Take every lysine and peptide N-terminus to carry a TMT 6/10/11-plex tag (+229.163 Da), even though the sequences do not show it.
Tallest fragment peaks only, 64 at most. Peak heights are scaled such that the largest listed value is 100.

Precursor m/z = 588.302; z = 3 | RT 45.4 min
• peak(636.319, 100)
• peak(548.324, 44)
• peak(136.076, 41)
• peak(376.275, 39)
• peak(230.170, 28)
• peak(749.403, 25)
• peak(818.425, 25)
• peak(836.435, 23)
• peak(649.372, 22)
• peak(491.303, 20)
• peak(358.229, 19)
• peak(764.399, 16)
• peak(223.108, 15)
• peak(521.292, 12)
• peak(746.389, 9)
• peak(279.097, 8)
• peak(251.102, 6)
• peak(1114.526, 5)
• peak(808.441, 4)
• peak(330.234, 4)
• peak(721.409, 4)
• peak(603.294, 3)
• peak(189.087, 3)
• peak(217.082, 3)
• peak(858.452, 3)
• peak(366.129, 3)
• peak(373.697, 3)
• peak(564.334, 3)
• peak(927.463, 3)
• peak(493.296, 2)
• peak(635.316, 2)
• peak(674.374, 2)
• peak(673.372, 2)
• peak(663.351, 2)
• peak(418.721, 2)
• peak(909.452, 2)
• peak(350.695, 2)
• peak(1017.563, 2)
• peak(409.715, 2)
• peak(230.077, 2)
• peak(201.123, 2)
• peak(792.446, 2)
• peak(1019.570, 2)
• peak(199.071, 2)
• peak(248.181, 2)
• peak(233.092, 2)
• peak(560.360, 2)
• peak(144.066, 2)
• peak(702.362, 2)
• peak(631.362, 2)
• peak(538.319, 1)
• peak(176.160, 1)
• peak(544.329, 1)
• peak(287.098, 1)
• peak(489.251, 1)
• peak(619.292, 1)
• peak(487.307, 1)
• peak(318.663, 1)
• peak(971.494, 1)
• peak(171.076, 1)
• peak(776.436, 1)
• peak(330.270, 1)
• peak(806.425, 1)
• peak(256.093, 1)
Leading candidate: QYDISYDTGDK, probability 99%
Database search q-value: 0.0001; Species: Drosophila melanogaster; Observed mass: 1761.884 Da; Residues the ladder does not order: none
Peak labels: 136.08 = imm. Y, 189.09 = int. DT-CO, 199.07 = int. DT-H2O, 201.12 = int. IS, 217.08 = int. DT, 223.11 = int. SY-CO, 230.17 = whole tag, 233.09 = int. SY-H2O, 251.10 = int. SY, 279.10 = int. YD, 330.23 = a1, 358.23 = b1, 366.13 = int. SYD, 373.70 = y5-H2O 2+, 376.28 = y1, 491.30 = y2, 493.30 = a2, 521.29 = b2, 548.32 = y3, 619.29 = b3-NH3, 631.36 = y4-H2O, 636.32 = b3, 649.37 = y4, 721.41 = a4, 746.39 = y5-H2O, 749.40 = b4, 764.40 = y5, 808.44 = a5, 818.43 = b5-H2O, 836.44 = b5, 909.45 = y6-H2O, 927.46 = y6, 1114.53 = b7

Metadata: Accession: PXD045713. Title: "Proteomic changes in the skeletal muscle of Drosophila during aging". Organism: Drosophila melanogaster. The sample: run type: fraction series; strain: w1118; material: thorax (skeletal muscle), male; mixed conditions: age 1 week and 8 weeks; fraction: 6. The protease used was trypsin. Data were collected with HCD fragmentation on Orbitrap Fusion.